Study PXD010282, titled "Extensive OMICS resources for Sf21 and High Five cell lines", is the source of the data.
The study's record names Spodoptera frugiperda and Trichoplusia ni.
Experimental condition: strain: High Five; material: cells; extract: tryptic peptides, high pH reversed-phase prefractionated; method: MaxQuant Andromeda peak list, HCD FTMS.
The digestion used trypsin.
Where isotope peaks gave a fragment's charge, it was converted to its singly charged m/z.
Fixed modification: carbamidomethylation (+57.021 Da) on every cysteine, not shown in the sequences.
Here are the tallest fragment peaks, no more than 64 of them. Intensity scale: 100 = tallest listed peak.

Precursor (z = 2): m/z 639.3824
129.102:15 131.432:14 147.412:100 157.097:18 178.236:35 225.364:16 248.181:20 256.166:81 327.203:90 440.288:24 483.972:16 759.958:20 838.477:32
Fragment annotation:
* 838.477 = y8
* 157.097 = b1
* 256.166 = b2
* 327.203 = b3
* 440.288 = b4
* 129.102 = a1
Match: (carb)-IVALAEPPVLGR - 40%; else other - 60%
Measured neutral mass: 1276.750 Da